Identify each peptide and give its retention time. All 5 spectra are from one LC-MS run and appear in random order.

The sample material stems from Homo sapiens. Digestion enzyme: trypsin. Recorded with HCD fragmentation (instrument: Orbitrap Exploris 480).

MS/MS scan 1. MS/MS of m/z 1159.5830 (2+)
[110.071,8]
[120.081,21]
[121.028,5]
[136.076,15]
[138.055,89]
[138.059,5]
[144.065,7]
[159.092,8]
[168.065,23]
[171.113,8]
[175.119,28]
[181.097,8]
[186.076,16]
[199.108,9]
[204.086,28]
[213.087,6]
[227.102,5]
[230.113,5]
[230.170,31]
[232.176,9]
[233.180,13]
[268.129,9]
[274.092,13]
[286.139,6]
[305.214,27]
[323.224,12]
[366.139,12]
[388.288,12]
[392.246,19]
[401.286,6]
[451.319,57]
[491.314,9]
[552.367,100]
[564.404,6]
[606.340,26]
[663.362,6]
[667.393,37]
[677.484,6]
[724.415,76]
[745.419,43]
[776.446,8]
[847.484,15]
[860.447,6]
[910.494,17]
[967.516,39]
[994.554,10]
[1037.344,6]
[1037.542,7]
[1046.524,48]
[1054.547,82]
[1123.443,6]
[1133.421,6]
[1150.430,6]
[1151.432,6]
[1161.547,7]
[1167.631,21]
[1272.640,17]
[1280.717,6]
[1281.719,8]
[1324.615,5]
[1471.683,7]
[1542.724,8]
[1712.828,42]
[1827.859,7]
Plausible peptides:
  (tmtpro)-SVN(deam)GLAFYDWDNTELIR [0.99]
Annotated peaks:
y8: 1046.52
y6: 745.42
y14: 1712.83
y1: 175.12
intact tag: 305.21
b3: 606.34
immonium F: 120.08
b1: 392.25
b9: 1272.64
b6: 847.48
immonium Y: 136.08
b7: 994.55
b2: 491.31
y12: 1542.72
b5: 776.45
immonium W: 159.09
y11: 1471.68
y15: 1827.86
y9: 1161.55
internal-N(deam)GL: 286.14
b4: 663.36
y3: 401.29
y7: 860.45
y10: 1324.62
RT: 102.3 min

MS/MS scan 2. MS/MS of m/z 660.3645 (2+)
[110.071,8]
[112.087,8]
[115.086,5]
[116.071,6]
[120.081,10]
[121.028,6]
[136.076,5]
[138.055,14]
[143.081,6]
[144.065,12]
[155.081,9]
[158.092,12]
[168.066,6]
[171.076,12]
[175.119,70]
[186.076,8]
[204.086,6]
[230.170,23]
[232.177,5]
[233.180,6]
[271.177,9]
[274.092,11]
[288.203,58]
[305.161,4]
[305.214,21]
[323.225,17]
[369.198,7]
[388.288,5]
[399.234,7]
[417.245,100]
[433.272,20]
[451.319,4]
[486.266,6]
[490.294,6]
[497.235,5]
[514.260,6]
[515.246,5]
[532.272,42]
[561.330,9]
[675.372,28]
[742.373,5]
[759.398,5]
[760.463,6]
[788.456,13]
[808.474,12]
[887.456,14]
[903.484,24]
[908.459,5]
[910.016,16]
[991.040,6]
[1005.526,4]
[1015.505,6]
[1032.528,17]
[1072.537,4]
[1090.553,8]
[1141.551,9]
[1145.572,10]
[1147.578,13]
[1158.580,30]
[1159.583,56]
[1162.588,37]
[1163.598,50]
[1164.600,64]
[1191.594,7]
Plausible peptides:
  (tmtpro)-QGANIN(deam)EIR [0.99]
Annotated peaks:
y3: 417.25
y1: 175.12
y2: 288.20
y4: 532.27
b4: 675.37
b6: 903.48
intact tag: 305.21
b1: 433.27
b7: 1032.53
y8: 887.46
b5: 788.46
y1-NH3: 158.09
b3: 561.33
y2-NH3: 271.18
immonium R-NH3: 112.09
y3-H2O: 399.23
b2: 490.29
y4-H2O: 514.26
a5: 760.46
b7-NH3: 1015.51
y6-NH3: 742.37
y6: 759.40
y4-NH3: 515.25
RT: 39.7 min

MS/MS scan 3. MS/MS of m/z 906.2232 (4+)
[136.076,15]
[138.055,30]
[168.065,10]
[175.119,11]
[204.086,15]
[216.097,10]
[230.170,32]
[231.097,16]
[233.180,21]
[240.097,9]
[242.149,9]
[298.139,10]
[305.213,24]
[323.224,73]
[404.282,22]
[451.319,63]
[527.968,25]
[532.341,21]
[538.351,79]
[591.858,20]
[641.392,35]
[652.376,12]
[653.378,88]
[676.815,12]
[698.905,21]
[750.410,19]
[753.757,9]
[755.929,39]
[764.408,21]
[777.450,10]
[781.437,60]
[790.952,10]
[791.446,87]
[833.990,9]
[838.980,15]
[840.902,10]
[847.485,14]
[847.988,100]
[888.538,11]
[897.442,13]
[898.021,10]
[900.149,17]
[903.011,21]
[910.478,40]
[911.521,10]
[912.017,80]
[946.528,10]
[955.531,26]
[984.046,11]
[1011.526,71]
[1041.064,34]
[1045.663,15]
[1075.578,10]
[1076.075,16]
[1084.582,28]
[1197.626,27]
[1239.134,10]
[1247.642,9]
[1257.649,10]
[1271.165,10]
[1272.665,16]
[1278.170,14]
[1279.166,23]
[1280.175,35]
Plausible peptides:
  (tmtpro)-VQW(diox)K(tmtpro)VDNALQSGNSQESVTEQDSK(tmtpro) [0.90]
Annotated peaks:
b9++: 847.99
y3: 653.38
b8++: 791.45
b10++: 912.02
y2: 538.35
y6: 1011.53
y1: 451.32
y4: 781.44
y5: 910.48
b7++: 755.93
b5++: 641.39
b13++: 1041.06
b14++: 1084.58
y8: 1197.63
b11++: 955.53
intact tag: 305.21
b1: 404.28
b6++: 698.91
b10-H2O++: 903.01
b2: 532.34
y4-NH3: 764.41
b4++: 591.86
b3: 750.41
b14-NH3++: 1076.08
internal-TE: 231.10
b9-H2O++: 838.98
b12++: 984.05
b11-H2O++: 946.53
b14-H2O++: 1075.58
internal-QS: 216.10
internal-LQ: 242.15
b17-H2O++: 1247.64
RT: 71.7 min

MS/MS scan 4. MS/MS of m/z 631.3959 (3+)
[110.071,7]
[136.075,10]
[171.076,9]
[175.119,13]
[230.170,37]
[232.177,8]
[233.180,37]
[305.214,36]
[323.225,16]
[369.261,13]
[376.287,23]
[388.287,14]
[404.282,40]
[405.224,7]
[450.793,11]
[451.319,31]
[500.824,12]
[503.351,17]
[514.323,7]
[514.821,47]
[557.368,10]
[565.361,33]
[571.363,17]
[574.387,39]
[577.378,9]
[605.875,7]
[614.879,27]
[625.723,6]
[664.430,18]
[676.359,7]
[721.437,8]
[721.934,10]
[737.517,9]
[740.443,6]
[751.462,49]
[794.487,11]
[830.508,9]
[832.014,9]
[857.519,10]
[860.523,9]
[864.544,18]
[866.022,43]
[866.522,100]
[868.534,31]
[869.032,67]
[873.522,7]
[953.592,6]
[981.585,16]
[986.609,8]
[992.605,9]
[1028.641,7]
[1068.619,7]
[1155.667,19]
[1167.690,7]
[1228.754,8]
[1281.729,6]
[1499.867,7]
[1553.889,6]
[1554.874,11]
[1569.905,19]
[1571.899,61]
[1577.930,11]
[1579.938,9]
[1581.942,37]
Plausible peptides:
  (tmtpro)-K(tmtpro)YQISVNK(tmtpro) [0.99]
Annotated peaks:
y4: 751.46
b3++: 514.82
intact tag: 305.21
y2: 565.36
y1: 451.32
b5++: 614.88
y7: 1155.67
y3: 664.43
y5: 864.54
b4++: 571.36
b1++: 369.26
b2++: 450.79
immonium Y: 136.08
b7++ isotope: 721.93
b1: 737.52
y6: 992.61
b5: 1228.75
b7++: 721.44
b5-H2O++: 605.88
b3: 1028.64
parent-NH3+++: 625.72
RT: 57.0 min

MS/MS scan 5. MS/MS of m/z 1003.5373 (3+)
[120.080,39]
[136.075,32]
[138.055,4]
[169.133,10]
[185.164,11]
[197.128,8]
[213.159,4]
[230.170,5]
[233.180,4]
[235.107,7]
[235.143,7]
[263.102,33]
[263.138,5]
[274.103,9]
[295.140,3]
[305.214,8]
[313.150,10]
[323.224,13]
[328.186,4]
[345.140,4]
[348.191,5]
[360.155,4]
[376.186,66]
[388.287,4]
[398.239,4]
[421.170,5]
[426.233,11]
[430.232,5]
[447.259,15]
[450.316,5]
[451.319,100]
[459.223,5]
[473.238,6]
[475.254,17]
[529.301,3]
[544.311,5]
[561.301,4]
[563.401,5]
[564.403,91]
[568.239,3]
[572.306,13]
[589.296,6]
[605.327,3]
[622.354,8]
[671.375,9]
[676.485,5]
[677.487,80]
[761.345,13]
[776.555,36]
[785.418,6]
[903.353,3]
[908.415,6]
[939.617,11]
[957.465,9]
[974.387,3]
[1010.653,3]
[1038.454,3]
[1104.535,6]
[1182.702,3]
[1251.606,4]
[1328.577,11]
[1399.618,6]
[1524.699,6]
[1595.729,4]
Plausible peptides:
  FDLVPVPTNLYGDFFTGDAYVILK(tmtpro) [0.99]
Annotated peaks:
y1: 451.32
y2: 564.40
y3: 677.49
b3: 376.19
immonium F: 120.08
y4: 776.56
b2: 263.10
immonium Y: 136.08
b4: 475.25
a4: 447.26
b5: 572.31
y5: 939.62
internal-PTNL: 426.23
internal-LV-CO: 185.16
internal-VP-CO: 169.13
internal-PTN: 313.15
internal-TGD: 274.10
b6: 671.38
internal-PVPTNL: 622.35
intact tag: 305.21
internal-VP: 197.13
a2: 235.11
internal-YV-CO: 235.14
internal-PTNLY: 589.30
a3: 348.19
a5: 544.31
internal-FTGD: 421.17
internal-YV: 263.14
internal-TGDA: 345.14
internal-DLV: 328.19
internal-LV: 213.16
y8: 1182.70
internal-PTN-H2O: 295.14
y6: 1010.65
RT: 106.2 min